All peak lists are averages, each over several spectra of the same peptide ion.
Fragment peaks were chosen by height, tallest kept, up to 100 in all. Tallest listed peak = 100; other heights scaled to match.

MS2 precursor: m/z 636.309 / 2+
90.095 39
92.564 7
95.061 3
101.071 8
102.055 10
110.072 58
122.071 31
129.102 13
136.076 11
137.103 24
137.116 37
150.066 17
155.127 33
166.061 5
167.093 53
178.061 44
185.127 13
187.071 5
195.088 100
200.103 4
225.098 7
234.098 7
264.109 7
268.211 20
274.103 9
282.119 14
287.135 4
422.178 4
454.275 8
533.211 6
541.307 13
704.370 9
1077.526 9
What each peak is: immonium Q at 101.071; immonium E at 102.055; immonium H at 110.072; immonium Y at 136.076; y(1)-H2O at 137.116; y(1) at 155.127; a(2) at 167.093; int GE at 187.071; b(2) at 195.088; int AQ at 200.103; int HS at 225.098; b(3)-H2O at 264.109; y(2) at 268.211; int SGE at 274.103; b(3) at 282.119; int SAQ at 287.135; b(5)-H2O at 422.178; y(4) at 454.275; y(5) at 541.307; y(6) at 704.370; y(10) at 1077.526
Top candidate: GHSSAQYSGEIK[Label:13C(6)15N(2)]
Probability correct: 99%
Modified residues: a heavy SILAC label on K12
Protein: Inhibitor of g-type lysozyme (pliG, P76002)
Location: 34-45
Taxon: Escherichia coli
Stretches of unproven order: G1-H2, S4-Q6, G9-E10

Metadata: Source organism: Escherichia coli. Fragmentation type: HCD.